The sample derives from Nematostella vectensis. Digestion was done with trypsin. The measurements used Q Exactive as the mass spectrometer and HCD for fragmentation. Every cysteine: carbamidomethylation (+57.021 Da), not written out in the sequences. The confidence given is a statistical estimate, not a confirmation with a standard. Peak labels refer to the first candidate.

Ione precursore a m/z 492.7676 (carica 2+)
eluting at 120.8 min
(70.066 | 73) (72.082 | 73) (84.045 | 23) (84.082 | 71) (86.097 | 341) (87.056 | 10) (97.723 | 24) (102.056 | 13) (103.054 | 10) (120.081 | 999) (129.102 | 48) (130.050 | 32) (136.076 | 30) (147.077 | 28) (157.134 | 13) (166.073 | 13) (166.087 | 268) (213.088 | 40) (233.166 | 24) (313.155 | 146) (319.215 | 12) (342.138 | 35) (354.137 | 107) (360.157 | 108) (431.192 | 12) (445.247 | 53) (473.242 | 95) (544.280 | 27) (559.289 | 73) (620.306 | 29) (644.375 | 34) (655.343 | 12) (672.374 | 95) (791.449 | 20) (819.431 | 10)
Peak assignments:
120.081: imm. F
86.097: imm. L/I
166.087: y1
313.155: y2
360.157: int. PDF
473.242: int. PDFI
672.374: b6
70.066: imm. P
559.289: b5
84.082: imm. K-NH3
213.088: int. PD
644.375: a6
620.306: int. PDFIF
655.343: b6-NH3
431.192: int. APDF
Putative peptide: KAPDFIFF - 0.55